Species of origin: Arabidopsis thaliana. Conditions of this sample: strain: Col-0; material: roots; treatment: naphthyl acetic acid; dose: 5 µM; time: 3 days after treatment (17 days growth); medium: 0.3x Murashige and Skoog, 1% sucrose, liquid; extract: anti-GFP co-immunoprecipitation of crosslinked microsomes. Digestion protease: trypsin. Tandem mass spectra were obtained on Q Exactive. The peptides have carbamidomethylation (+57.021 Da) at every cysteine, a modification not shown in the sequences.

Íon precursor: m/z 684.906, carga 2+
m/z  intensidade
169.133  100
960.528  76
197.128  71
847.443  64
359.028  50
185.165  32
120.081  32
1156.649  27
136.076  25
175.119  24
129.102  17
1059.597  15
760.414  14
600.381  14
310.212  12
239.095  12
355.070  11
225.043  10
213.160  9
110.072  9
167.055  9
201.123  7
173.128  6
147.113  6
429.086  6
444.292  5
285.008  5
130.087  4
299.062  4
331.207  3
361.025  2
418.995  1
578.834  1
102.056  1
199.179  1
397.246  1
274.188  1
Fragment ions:
ion	m/z
internal VP-CO	169.133
internal LS-CO	173.128
y1	175.119
a2	185.165
internal VP	197.128
internal LS	201.123
b2	213.160
y2	274.188
b3	310.212
y3	331.207
internal PVLS	397.246
y4	444.292
y11^2	578.834
y6	600.381
y7	760.414
y8	847.443
y9	960.528
y10	1059.597
y11	1156.649
Best candidate: LVPVLSCGVLGVR, confident, 99%
Modified residues: only the fixed ones
Elemental formula: C61H109N17O16S
Calculated monoisotopic mass: 1367.7959 Da
Matched intensity: 70%
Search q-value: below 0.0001
Order not fixed by the main ion series: L1-V2, G8-V9